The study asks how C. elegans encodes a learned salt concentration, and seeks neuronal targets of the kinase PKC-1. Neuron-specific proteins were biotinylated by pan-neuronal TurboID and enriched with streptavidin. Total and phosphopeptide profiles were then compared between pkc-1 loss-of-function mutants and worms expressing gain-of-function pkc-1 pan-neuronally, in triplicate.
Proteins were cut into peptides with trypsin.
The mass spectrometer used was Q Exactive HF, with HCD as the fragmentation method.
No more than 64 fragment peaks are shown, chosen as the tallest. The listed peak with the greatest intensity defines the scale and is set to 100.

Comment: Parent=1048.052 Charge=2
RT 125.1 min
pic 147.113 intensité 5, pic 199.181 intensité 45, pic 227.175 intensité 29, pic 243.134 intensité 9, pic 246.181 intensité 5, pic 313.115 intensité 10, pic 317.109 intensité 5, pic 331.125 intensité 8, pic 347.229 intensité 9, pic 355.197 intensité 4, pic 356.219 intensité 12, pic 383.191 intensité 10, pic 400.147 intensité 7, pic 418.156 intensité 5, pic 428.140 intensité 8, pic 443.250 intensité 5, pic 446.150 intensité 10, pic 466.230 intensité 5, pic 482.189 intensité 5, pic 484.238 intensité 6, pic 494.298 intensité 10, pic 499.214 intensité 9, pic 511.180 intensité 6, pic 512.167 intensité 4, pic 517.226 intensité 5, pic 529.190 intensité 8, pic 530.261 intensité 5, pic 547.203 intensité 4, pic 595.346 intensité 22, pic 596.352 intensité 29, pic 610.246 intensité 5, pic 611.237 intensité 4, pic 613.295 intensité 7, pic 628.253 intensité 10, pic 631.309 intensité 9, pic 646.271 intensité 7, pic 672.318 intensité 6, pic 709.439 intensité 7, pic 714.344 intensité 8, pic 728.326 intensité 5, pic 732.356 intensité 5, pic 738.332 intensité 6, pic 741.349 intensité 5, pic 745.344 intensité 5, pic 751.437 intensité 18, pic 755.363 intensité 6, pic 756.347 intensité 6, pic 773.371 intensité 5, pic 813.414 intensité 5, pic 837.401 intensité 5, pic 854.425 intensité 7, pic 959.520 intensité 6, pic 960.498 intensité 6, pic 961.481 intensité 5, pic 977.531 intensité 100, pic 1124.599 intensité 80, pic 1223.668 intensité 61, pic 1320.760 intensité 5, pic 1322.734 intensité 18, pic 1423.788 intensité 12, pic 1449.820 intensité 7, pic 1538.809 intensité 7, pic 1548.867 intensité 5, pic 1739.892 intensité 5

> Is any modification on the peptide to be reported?
None to report.

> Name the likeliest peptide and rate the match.
* LIESNDTVVFPEGVTFTVK, probability 0.99

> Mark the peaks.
{"147.11": "y1", "199.18": "a2", "227.18": "b2", "243.13": "int. IE", "246.18": "y2", "313.12": "int. ESN-H2O", "317.11": "int. SND", "331.13": "int. ESN", "347.23": "y3", "356.22": "b3", "383.19": "int. PEGV", "418.16": "int. SNDT", "443.25": "b4", "446.15": "int. ESND", "484.24": "int. PEGVT", "494.30": "y4", "595.35": "y5", "631.31": "int. PEGVTF", "672.32": "b6", "751.44": "y7", "755.36": "b7-H2O", "756.35": "b7-NH3", "773.37": "b7", "854.43": "b8-H2O", "959.52": "y9-H2O", "960.50": "y9-NH3", "977.53": "y9", "1124.60": "y10", "1223.67": "y11", "1322.73": "y12", "1423.79": "y13", "1538.81": "y14", "1739.89": "y16"}

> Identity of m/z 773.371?
m/z 773.371 is b7: the first 7 residues (LIESNDT), charge 1+.

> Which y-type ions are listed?
y1, y2, y3, y4, y5, y7, y9, y10, y11, y12, y13, y14 and y16.

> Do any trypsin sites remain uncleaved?
No site was missed.